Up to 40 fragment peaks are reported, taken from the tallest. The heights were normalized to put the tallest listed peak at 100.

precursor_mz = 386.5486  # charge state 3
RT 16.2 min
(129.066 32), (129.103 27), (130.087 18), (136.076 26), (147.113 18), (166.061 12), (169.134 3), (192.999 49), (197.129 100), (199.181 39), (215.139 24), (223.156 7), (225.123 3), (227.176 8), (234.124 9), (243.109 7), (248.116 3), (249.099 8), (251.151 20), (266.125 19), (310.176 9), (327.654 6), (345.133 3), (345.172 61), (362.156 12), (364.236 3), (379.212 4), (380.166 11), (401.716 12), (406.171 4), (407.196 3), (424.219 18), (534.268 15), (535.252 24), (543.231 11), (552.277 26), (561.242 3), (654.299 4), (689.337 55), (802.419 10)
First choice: EIIIHQNYK 99%
Mods: none; Formula: C53H84N14O15; Calculated monoisotopic mass: 1156.6241 Da; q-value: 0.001; Protein: Plasma kallikrein (KLKB1, P03952); Protein positions: 468-476; Species: Homo sapiens; Order not shown by the fragments: E1-I3
Assigned peaks:
147.113  y(1)
310.176  y(2)
424.219  y(3)
552.277  y(4)
689.337  y(5)
345.172  y(5)++
802.419  y(6)
401.716  y(6)++
129.103  y(1)-H2O
130.087  y(1)-NH3
407.196  y(3)-NH3
534.268  y(4)-H2O
535.252  y(4)-NH3
225.123  b(2)-H2O
215.139  a(2)
199.181  int. II-CO
223.156  int. IH-CO
227.176  int. II
243.109  int. QN
251.151  int. IH
266.125  int. HQ
364.236  int. IIH
379.212  int. IHQ
380.166  int. HQN
406.171  int. QNY
543.231  int. HQNY
136.076  immonium Y

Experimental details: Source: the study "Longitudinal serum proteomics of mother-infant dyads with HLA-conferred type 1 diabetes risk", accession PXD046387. The sample is from Homo sapiens. Conditions of this sample: material: serum; clinical group: HLA-conferred type 1 diabetes risk. The peptides come from proteins digested with trypsin. The instrument was Q Exactive HF, and the fragmentation method was HCD.